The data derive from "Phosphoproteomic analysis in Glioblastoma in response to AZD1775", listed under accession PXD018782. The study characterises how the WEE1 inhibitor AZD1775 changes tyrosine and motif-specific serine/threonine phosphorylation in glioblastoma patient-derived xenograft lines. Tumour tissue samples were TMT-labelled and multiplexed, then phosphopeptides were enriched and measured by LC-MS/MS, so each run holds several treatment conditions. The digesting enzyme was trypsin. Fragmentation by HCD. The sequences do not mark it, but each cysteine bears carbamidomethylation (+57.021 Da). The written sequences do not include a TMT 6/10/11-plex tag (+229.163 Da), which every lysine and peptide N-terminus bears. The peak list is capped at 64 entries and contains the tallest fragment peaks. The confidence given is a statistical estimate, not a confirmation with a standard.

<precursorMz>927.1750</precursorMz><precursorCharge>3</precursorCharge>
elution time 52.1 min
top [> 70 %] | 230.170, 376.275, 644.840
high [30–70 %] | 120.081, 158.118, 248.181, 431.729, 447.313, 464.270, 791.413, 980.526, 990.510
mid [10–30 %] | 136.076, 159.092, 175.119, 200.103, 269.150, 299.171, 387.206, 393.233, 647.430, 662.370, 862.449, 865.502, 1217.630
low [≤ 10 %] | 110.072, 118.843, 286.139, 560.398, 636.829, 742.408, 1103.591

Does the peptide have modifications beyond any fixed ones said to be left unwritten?
No, there is none to report.

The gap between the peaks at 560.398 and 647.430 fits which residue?
Here the gap is 87.032, a match for serine (S) with its residue mass of 87.032.

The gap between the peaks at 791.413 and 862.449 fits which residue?
The separation is 71.036, consistent with alanine (A) at residue mass 71.037.

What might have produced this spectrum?
YAPTEAQLNAVDALIDSMSLAK, probability 0.99

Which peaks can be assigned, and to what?
immonium Y 136.076, int AQ 200.103, cleaved tag 230.170, int AVD 286.139, int LNA 299.171, y1 376.275, b1 393.233, y2 447.313, b2 464.270, y3 560.398, y4 647.430, b4 662.370, b5 791.413, b6 862.449, y6 865.502, y7 980.526, b7 990.510, b8 1103.591, b9 1217.630

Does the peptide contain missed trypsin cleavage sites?
The peptide contains none.

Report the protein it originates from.
X-ray repair cross-complementing protein 5 (XRCC5, P13010), residues 444 to 465.

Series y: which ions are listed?
y1, y2, y3, y4, y6 and y7.